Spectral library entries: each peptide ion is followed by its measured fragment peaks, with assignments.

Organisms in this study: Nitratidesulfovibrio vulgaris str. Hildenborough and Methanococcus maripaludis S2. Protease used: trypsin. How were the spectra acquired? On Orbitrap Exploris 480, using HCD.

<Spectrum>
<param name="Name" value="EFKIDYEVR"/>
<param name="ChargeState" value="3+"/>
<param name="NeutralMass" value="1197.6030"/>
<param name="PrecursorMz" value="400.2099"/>
<mz_array>102.055 120.081 129.103 136.076 158.093 175.119 183.113 193.114 201.124 231.113 233.093 236.651 251.103 257.162 274.188 283.650 357.213 366.692 368.192 385.220 386.217 387.203 403.231 461.753 472.293 474.274 482.277 500.288 502.228 548.286 550.270 566.295 603.296 615.315 663.310 665.298 681.321 750.384 778.378 794.408</mz_array>
<intensity_array>32 10 56 100 9 31 4 6 5 16 3 8 8 6 85 4 7 3 5 38 4 14 76 7 10 4 14 37 13 6 3 32 5 65 4 5 17 4 8 11</intensity_array>
<ion>"a1" "immonium F" "" "immonium Y" "y1-NH3" "y1" "" "y3-H2O++" "" "" "" "" "" "y2-NH3" "y2" "y4++" "int(KID)" "" "" "y3-H2O" "" "b3-H2O" "y3" "y7++" "" "" "" "b4-H2O" "" "y4-H2O" "" "y4" "" "b5-H2O" "y5-H2O" "" "y5" "" "b6-H2O" "y6"</ion>
</Spectrum>
Match probability: 0.99